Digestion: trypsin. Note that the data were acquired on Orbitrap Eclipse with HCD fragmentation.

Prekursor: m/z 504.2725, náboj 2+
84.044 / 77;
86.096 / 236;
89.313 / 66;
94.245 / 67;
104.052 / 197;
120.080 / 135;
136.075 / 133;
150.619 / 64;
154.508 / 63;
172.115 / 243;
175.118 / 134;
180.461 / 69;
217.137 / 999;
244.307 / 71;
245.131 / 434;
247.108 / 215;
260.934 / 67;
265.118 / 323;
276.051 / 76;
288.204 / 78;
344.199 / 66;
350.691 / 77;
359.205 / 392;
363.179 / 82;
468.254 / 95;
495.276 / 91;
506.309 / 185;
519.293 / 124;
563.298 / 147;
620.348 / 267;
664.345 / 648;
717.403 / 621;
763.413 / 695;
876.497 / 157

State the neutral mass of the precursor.
1006.530 Da, from (m/z − 1.00728) × 2.

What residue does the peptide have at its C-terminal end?
It is arginine (R).

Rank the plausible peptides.
MLVTTVGMR, very high

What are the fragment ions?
{"y1": 175.118, "y3": 363.179, "y5": 563.298, "y6": 664.345, "y7": 763.413, "y8": 876.497, "b2": 245.131, "b3": 344.199, "a2": 217.137, "imm L/I": 86.096, "imm M": 104.052}

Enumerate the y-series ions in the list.
y1, y3, y5, y6, y7 and y8.

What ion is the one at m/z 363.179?
The ion at m/z 363.179 is y3, corresponding to the last 3 residues (GMR), charge 1+.